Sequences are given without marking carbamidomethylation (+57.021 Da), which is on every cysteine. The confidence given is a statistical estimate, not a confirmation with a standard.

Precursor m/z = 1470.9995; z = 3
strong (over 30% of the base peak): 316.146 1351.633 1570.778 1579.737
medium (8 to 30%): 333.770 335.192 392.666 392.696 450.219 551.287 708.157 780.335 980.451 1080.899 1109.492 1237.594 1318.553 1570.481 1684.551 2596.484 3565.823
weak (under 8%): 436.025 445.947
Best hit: SLDIDQNELLDEEPETDESEKSVTDEVNKESISNEDSTK, low, 60%
Ion assignments:
316.146	b(3)
1579.737	y(14)
1351.633	y(12)
1109.492	y(10)
980.451	y(9)
780.335	y(7)
335.192	y(3)
450.219	y(4)
1237.594	y(11)

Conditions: Species: Schistosoma mansoni. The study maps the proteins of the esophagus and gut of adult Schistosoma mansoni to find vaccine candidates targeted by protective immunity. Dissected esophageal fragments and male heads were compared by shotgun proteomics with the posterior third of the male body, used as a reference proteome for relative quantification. Sample details: material: esophageal fragment; time: adult, 45 days after mouse infection. Cleaved with trypsin.